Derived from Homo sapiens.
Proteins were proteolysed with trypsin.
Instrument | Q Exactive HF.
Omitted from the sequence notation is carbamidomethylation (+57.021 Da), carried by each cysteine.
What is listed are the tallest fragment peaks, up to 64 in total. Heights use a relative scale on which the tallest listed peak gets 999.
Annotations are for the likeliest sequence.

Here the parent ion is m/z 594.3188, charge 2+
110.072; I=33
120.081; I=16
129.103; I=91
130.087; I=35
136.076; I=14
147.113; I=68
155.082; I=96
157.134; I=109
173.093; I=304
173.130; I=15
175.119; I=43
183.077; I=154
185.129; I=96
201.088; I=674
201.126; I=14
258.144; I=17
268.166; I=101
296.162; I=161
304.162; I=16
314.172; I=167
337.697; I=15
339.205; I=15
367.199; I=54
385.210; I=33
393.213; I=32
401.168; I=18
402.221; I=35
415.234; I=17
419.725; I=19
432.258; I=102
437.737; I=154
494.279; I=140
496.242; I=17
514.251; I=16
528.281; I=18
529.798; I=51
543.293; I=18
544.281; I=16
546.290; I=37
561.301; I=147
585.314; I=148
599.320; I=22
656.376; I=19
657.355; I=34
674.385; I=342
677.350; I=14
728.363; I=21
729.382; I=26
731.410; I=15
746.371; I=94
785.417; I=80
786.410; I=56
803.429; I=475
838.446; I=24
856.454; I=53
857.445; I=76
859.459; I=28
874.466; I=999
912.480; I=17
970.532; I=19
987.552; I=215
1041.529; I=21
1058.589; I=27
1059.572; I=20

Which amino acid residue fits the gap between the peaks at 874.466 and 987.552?
Here the gap is 113.086, a match for leucine or isoleucine (L/I) with its residue mass of 113.084.

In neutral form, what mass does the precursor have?
1186.623 Da, the result of (m/z minus 1.00728) times 2.

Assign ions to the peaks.
y1 at 147.113, y3 at 432.258, y4 at 561.301, y5 at 674.385, y5^2 at 337.697, y6 at 803.429, y6^2 at 402.221, y7 at 874.466, y7^2 at 437.737, y8 at 987.552, y8^2 at 494.279, y9 at 1058.589, y9^2 at 529.798, b2 at 201.088, b3 at 314.172, b4 at 385.210, b5 at 514.251, b8 at 912.480, b9 at 1041.529, y1-18 at 129.103, y1-17 at 130.087, y2-18 at 258.144, y3-17 at 415.234, y4-18 at 543.293, y5-18 at 656.376, y5-17 at 657.355, y6-18 at 785.417, y6-18^2 at 393.213, y7-18 at 856.454, y7-17 at 857.445, y8-17 at 970.532, b2-18 at 183.077, b3-18 at 296.162, b4-18 at 367.199, b5-18 at 496.242, a2 at 173.093, precursor-18^2 at 585.314, int. AI-28 at 157.134, int. AI at 185.129, int. ELER at 528.281

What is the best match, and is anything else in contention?
#1 EAIAELEREK	0.99

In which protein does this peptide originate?
Plectin (PLEC, Q15149), residues 2587 to 2596.

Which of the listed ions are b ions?
b2, b3, b4, b5, b8 and b9.

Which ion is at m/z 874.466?
m/z 874.466, ion y7, the last 7 residues (AELEREK), charge 1+.